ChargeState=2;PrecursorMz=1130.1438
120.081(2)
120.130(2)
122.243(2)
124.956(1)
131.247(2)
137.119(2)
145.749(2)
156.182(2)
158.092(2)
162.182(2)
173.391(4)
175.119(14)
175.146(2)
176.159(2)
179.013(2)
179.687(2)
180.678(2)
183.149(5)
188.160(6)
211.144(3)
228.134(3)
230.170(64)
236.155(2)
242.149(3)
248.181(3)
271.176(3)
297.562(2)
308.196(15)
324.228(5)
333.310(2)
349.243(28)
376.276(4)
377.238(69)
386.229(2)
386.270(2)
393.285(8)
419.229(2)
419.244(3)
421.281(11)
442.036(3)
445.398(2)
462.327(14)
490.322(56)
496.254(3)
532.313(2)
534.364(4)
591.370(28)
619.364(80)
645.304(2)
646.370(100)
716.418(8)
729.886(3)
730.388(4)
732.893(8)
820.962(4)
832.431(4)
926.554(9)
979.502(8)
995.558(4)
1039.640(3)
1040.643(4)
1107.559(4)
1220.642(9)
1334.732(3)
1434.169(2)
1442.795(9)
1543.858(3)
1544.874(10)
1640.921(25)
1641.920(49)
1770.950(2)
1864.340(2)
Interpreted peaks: y1 +R (175.119), y3 +ML (419.244), y6 +GVA (646.370), y8 +AD (832.431), y9 +F (979.502), y10 +Q (1107.559), y11 +L (1220.642), y14 +PLI (1543.858), y15 +P (1640.921), y15++ (820.962), b1 +(+229.16)-F (377.238), b2 +L (490.322), b3 +E (619.364), b4 +P (716.418), b6 +PL (926.554), b7 +I (1039.640), y1-NH3 (158.092), y2-NH3 (271.176), a1 (349.243), a2 (462.327), a3 (591.370), int PL-CO (183.149), int PL (211.144), int GVA (228.134), int LQ (242.149), int PPL (308.196), int PLI (324.228), int PPLI (421.281), int PPLIL (534.364), imm F (120.081), cleaved tag (230.170), b7 isotope (1040.643)
Best candidate: (+229.16)-FLEPPLILQFADGVAMLR
ID confidence: secure
Modified residues: a TMT 6/10/11-plex tag on the N-terminus; Elemental formula: C104[13C]4H172N23[15N]O26S; Intensity explained: 78%; Bond coverage: 12 of 17; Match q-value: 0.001; Source protein: Aspartate--tRNA ligase, cytoplasmic (AspRS, Q9XYM1); Position in protein: 369-386; Taxon: Drosophila melanogaster; Observed mass: 2258.273 Da

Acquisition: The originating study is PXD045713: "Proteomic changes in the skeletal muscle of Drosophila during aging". The sample comes from Drosophila melanogaster. The sample: run type: fraction series; strain: w1118; material: thorax (skeletal muscle), male; mixed conditions: age 1 week and 8 weeks; fraction: 15. The digesting enzyme was trypsin. Instrument: Orbitrap Fusion; fragmentation: HCD.